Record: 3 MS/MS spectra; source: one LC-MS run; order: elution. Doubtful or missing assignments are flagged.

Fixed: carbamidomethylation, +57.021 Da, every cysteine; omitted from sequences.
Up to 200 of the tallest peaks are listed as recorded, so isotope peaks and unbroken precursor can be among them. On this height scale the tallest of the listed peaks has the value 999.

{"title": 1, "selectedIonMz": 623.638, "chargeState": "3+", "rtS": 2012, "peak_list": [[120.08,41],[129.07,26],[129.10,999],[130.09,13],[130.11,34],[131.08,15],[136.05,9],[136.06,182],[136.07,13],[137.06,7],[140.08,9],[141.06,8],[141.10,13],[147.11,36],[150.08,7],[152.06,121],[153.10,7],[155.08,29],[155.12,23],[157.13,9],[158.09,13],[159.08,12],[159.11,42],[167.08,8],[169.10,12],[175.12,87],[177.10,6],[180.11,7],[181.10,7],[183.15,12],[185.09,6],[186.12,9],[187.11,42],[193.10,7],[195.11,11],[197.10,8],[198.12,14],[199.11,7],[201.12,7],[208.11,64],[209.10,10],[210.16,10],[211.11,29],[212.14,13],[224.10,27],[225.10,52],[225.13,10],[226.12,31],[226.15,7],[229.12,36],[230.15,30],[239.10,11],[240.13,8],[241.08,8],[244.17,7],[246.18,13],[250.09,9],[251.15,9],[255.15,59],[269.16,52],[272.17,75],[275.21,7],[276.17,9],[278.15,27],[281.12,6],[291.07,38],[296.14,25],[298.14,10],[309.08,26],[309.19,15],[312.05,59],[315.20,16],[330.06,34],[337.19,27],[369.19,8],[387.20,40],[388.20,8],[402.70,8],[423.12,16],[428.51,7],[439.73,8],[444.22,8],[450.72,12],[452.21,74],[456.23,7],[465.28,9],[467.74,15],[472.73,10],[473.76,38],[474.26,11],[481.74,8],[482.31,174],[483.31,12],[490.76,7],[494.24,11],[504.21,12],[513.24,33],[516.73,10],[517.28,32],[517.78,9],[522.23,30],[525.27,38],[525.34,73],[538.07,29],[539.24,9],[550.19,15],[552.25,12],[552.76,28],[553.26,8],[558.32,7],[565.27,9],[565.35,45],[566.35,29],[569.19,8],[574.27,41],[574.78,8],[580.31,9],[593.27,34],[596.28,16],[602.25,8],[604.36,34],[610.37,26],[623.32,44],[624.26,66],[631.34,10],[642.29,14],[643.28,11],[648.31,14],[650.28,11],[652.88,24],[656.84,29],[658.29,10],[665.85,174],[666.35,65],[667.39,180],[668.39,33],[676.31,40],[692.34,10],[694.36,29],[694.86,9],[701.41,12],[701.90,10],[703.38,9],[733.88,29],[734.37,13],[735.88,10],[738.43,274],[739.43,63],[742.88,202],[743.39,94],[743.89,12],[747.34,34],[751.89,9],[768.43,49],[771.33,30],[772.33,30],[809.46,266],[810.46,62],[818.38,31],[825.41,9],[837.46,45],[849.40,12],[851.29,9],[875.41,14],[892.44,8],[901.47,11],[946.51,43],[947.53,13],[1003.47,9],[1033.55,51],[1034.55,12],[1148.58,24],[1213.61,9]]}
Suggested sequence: GTKPGS[+79.9663]LDSHAAGQPLPR
Estimated probability: 99%
Theoretical neutral mass: 1867.8942 Da
Order not fixed by the main ion series: G1-T2, K3-S6, P15-L16
Ions assigned: 738.43: y7, 809.46: y8, 742.88: y15-H3PO4^2, 667.39: y6, 665.85: y13-H3PO4^2, 482.31: y4, 743.39: y15-H3PO4^2 iso1, 175.12: y1, 272.17: y2, 666.35: y13-H3PO4^2 iso1, 739.43: y7 iso1, 810.46: y8 iso1, 255.15: y2-NH3, 269.16: b3-H2O, 1033.55: y10, 946.51: y9, 473.76: y9^2, 668.39: y6 iso1, 517.28: y10^2, 694.36: y14-H3PO4^2, 610.37: y5, 296.14: int(SHA), 1148.58: y11, 131.08: a2, 550.19: int(PGS[+79.9663]LD), 158.09: y1-NH3, 1034.55: y10 iso1, 159.08: b2, 483.31: y4 iso1, 743.89: y15-H3PO4^2 iso2, 474.26: y9^2 iso1, 631.34: y12^2, 694.86: y14-H3PO4^2 iso1, 465.28: y4-NH3, 517.78: y10^2 iso1, 825.41: b9-H3PO4, 481.74: b10-H3PO4^2, 141.06: b2-H2O

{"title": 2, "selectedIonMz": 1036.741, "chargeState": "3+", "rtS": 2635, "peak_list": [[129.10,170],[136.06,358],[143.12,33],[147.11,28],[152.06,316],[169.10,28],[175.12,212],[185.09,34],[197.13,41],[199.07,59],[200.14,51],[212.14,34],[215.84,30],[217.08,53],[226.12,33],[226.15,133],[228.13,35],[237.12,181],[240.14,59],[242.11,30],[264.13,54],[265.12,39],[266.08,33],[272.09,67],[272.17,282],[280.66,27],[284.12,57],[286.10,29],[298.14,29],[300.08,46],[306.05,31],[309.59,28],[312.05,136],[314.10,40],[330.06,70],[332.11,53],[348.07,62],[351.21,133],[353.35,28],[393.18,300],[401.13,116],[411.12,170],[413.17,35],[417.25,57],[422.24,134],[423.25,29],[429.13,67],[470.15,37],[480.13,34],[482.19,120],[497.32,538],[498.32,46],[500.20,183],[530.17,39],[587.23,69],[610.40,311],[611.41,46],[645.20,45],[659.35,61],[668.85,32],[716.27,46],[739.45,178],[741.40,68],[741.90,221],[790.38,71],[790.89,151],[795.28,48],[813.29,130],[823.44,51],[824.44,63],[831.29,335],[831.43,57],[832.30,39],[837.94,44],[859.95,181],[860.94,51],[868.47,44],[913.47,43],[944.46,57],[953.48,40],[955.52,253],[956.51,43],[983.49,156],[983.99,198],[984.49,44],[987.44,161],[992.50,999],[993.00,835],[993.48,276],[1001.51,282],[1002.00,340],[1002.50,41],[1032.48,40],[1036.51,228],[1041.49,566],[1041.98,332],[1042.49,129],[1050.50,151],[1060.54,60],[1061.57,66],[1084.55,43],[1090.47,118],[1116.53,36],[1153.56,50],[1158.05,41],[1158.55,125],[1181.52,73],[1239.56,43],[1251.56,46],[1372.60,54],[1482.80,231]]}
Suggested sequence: VS[+79.9663]DSESEDPPRPQAS[+79.9663]DS[+79.9663]ESEELPKPR
Estimated probability: 70%
Also possible: VSDSES[+79.9663]EDPPRPQAS[+79.9663]DS[+79.9663]ESEELPKPR (15%); VSDS[+79.9663]ESEDPPRPQAS[+79.9663]DS[+79.9663]ESEELPKPR (15%)
Organism: Mus musculus
Ions assigned, taking the likeliest candidate: 1041.49: y18-H3PO4^2, 497.32: y4, 831.29: b8-H3PO4, 1041.98: y18-H3PO4^2 iso1, 610.40: y5, 272.17: y2, 955.52: y8, 175.12: y1, 500.20: b5-H3PO4, 739.45: y6, 351.21: int(PPR), 1042.49: y18-H3PO4^2 iso2, 1090.47: y18^2, 1181.52: b11-H3PO4, 587.23: b6-H3PO4, 284.12: b3-H3PO4, 1372.60: y24-H3PO4^2, 332.11: int(DSE), 716.27: b7-H3PO4, 1251.56: y10, 498.32: y4 iso1, 611.41: y5 iso1, 868.47: y7, 1084.55: y9, 314.10: int(DSE-H2O), 169.10: b2-H3PO4

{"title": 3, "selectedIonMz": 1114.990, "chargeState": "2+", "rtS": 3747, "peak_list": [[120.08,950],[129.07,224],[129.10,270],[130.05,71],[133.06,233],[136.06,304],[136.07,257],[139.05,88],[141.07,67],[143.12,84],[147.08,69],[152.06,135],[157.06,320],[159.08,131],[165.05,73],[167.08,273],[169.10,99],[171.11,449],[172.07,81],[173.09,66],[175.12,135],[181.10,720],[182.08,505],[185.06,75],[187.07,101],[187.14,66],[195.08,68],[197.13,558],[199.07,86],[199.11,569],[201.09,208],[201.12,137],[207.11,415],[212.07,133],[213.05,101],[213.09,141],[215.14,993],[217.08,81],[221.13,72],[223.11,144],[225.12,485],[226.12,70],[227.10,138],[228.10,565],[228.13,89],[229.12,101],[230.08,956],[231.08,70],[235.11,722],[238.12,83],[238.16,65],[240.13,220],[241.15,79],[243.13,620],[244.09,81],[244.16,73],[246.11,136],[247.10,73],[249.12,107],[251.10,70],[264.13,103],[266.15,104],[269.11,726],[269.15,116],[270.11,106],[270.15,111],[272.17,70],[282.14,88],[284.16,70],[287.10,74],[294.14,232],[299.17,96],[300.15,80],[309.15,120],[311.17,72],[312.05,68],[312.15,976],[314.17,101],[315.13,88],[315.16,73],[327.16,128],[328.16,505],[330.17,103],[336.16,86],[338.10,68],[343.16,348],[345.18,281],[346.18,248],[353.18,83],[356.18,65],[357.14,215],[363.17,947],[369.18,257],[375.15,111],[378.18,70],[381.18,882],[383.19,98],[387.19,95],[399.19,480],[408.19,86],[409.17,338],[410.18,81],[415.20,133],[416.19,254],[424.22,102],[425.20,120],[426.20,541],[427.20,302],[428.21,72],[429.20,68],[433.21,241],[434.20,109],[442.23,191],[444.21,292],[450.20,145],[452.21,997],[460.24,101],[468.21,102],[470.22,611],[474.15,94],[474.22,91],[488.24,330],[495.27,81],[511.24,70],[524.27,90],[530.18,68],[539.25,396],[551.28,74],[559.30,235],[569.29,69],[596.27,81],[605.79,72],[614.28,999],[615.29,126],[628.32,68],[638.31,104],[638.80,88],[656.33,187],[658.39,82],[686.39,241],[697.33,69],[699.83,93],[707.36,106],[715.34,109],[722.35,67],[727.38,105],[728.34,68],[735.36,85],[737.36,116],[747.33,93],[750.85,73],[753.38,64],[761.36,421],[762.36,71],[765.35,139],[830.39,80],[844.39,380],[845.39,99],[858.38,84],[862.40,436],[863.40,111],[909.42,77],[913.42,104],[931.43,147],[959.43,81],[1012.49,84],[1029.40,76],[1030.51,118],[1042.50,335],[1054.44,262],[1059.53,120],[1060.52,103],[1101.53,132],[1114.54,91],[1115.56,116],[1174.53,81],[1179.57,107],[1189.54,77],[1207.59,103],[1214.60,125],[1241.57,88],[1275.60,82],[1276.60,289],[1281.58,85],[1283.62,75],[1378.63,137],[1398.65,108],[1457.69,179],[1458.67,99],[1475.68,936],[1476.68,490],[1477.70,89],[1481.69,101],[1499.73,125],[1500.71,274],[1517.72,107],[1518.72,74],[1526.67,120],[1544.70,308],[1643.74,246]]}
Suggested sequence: ELSSAVS[+79.9663]PPNLHSDTPTFSY
Estimated probability: 99%
Theoretical neutral mass: 2227.9675 Da
Organism: Mus musculus
Termini: one end was not made by the enzyme
Order not fixed by the main ion series: E1-L2, S4-A5, V6-S7, N10-L11, H12-D14, P16-T17
Ions assigned: 614.28: y5, 215.14: a2, 312.15: b3-H2O, 120.08: imm F, 1475.68: y13, 269.11: y2, 243.13: b2, 470.22: b5-H2O, 228.10: int(SSA-H2O), 182.08: y1, 328.16: int(PTF-H2O), 1476.68: y13 iso1, 225.12: b2-H2O, 399.19: b4-H2O, 488.24: b5, 1544.70: y14-H3PO4, 345.18: int(SSAV), 1054.44: y9, 136.07: imm Y, 416.19: y3, 346.18: int(PTF), 433.21: int(PTFS), 559.30: int(PPNLH), 656.33: b7-H3PO4, 1378.63: y12, 246.11: int(SSA), 309.15: int(PPN), 715.34: y6, 1517.72: b15-H3PO4, 330.17: b3, 460.24: a5, 282.14: int(TPT-H2O), 336.16: int(TFS), 1281.58: y11, 596.27: y5-H2O, 300.15: int(TPT), 1518.72: b15-H3PO4 iso1, 251.10: y2-H2O, 569.29: b6-H2O, 753.38: b8-H3PO4

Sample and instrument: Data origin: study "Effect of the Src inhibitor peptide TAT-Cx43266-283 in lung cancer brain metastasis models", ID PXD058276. The analysed material came from Mus musculus. The study tests whether the Src inhibitor peptide TAT-Cx43266-283 acts against lung cancer brain metastasis, using cancer stem cells from the murine LLC lung cancer line in vitro and as intracranial implants in immunocompetent mice. Phosphoproteomics of cells or brain tumour tissue was used to find signalling pathways changed by the peptide. Conditions of this sample: extract: phosphopeptides (titanium dioxide enrichment). The digestion used trypsin. The data come from Q Exactive.